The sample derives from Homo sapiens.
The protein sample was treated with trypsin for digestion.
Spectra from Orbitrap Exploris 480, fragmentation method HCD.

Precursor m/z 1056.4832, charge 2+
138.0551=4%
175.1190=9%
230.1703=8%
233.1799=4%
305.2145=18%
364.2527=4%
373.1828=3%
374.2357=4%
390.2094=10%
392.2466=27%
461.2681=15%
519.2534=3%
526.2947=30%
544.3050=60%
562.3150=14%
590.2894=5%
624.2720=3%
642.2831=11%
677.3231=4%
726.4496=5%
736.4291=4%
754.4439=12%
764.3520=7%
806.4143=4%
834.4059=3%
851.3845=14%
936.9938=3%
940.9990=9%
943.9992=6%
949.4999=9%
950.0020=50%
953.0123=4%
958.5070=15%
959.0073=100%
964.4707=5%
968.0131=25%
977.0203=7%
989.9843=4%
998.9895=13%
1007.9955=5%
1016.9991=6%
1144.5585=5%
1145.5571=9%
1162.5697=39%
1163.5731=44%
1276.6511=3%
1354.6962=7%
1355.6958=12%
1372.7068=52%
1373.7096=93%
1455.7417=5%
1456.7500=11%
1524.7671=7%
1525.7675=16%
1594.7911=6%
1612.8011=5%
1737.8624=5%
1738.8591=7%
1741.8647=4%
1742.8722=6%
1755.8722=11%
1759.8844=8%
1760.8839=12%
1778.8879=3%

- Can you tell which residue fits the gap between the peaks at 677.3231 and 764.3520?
  Gap 87.0289: serine (S), residue mass 87.0320.

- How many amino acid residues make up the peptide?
  16 residues.

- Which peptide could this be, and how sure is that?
  (+304.21)-SS(+79.97)T(+79.97)PLPTISSSAENTR - 0.95; alternatively (+304.21)-S(+79.97)ST(+79.97)PLPTISSSAENTR - 0.05

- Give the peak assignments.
  175.1190 is y1, 305.2145 is cleaved tag, 364.2527 is a1, 373.1828 is y3-NH3, 390.2094 is y3, 392.2466 is b1, 461.2681 is b2-H3PO4, 519.2534 is y4, 590.2894 is y5, 642.2831 is b3-H3PO4, 677.3231 is y6, 764.3520 is y7, 851.3845 is y8, 964.4707 is y9, 1144.5585 is y11-H2O, 1162.5697 is y11, 1163.5731 is y11 iso1, 1354.6962 is y13-H2O, 1372.7068 is y13, 1455.7417 is y14-H3PO4

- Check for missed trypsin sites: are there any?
  Missed sites: 0.

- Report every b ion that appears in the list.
  b1.

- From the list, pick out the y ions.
  y1, y3, y4, y5, y6, y7, y8, y9, y11 and y13.

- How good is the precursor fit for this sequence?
  The computed m/z is 1056.4828; the error is therefore +0.4 ppm.